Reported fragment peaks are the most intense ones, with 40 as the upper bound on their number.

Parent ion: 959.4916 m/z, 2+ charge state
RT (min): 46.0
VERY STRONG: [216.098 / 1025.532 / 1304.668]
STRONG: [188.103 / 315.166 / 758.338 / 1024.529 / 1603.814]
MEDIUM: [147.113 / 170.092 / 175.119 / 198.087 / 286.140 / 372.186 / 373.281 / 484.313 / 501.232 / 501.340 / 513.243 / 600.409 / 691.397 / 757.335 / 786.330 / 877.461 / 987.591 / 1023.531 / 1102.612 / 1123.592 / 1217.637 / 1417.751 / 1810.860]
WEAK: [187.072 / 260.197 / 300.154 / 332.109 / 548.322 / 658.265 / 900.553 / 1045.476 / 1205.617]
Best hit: [+57.0215]-SAVGELSDDSSNVVQLIK
Confidence: moderate
Precursor neutral mass: 1916.969 Da
Fragment annotation:
147.113	y1
187.072	internal GE
188.103	a2
198.087	b2-H2O
216.098	b2
260.197	y2
286.140	internal VGE
300.154	internal GEL
315.166	b3
372.186	b4
373.281	y3
484.313	y4-NH3
501.232	b5
501.340	y4
600.409	y5
900.553	y8
987.591	y9
1102.612	y10
1217.637	y11
1304.668	y12
1417.751	y13
1603.814	y15

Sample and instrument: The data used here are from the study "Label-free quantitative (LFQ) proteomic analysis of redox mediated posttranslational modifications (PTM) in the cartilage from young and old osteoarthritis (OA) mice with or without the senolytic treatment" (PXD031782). Sample source (organism): Mus musculus. Sample details: strain: C57BL/6; material: knee joint cartilage; health: osteoarthritis (anterior cruciate ligament transection). Proteins were cut into peptides with trypsin. MS/MS acquired on Q Exactive HF.